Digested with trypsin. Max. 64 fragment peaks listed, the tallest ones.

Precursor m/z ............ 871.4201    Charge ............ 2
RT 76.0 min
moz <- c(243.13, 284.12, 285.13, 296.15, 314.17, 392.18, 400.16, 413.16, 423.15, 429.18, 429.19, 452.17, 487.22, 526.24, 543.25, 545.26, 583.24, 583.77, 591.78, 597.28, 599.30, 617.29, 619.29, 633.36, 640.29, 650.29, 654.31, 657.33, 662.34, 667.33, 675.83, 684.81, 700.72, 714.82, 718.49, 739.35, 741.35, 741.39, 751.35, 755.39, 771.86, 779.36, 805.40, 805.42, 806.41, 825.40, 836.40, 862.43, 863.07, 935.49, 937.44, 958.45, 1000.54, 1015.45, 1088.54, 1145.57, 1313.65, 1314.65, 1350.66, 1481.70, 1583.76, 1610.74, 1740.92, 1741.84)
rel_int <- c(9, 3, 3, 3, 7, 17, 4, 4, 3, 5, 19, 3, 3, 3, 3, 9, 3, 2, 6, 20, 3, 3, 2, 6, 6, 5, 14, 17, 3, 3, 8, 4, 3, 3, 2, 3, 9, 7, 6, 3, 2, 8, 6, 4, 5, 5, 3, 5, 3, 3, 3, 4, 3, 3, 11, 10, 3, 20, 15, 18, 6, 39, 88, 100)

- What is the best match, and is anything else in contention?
  ALEDPAGPWGDKIMEL
Probability correct: 0.99

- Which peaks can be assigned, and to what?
  - 243.13: y2-H2O
- 284.12: DPA internal
- 296.15: b3-H2O
- 314.17: b3
- 392.18: y3
- 429.19: b4
- 526.24: b5
- 597.28: b6
- 619.29: b12^2+
- 633.36: y5
- 654.31: b7
- 657.33: y12^2+
- 667.33: b13-NH3^2+
- 675.83: b13^2+
- 741.35: b14^2+
- 751.35: b8
- 779.36: y14^2+
- 805.42: y7
- 862.43: parent-H2O^2+
- 937.44: b9
- 1088.54: y9
- 1145.57: y10
- 1313.65: y12
- 1350.66: b13
- 1481.70: b14
- 1610.74: b15
- 1741.84: parent

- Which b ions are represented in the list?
  b3, b4, b5, b6, b7, b8, b9, b12, b13, b14 and b15.